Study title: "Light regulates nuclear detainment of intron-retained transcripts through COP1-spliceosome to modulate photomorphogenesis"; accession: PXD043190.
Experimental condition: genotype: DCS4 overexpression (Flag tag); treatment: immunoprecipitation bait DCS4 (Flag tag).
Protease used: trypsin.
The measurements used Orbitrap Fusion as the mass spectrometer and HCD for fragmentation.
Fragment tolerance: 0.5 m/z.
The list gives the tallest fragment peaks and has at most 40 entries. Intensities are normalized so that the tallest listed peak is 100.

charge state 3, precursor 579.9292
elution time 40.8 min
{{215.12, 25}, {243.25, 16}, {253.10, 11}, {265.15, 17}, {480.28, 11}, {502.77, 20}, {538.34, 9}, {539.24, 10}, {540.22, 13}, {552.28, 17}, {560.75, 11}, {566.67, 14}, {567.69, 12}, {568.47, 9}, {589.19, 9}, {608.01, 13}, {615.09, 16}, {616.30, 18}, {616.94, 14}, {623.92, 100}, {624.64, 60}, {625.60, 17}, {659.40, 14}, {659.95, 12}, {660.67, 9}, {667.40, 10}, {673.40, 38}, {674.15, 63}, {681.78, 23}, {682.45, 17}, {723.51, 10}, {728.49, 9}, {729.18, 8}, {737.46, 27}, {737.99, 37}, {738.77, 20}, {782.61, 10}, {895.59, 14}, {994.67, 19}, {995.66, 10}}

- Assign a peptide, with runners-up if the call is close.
  IETGHEDIVHDVQMD
Match probability: 99%
Lower-ranked matches: none found

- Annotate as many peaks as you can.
  m/z 265.15: y2
m/z 243.25: b2
m/z 538.34: b5
m/z 667.40: b6
m/z 782.61: b7
m/z 895.59: b8
m/z 994.67: b9
m/z 566.67: b10++
m/z 623.92: b11++
m/z 673.40: b12++
m/z 737.46: b13++
m/z 615.09: b11-H2O++
m/z 728.49: b13-H2O++
m/z 215.12: a2
m/z 995.66: b9 M+1

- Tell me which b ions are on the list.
  b2, b5, b6, b7, b8, b9, b10, b11, b12 and b13.

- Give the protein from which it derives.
  Protein transport protein SEC13 homolog B (SEC13B, O64740), residues 6 to 20.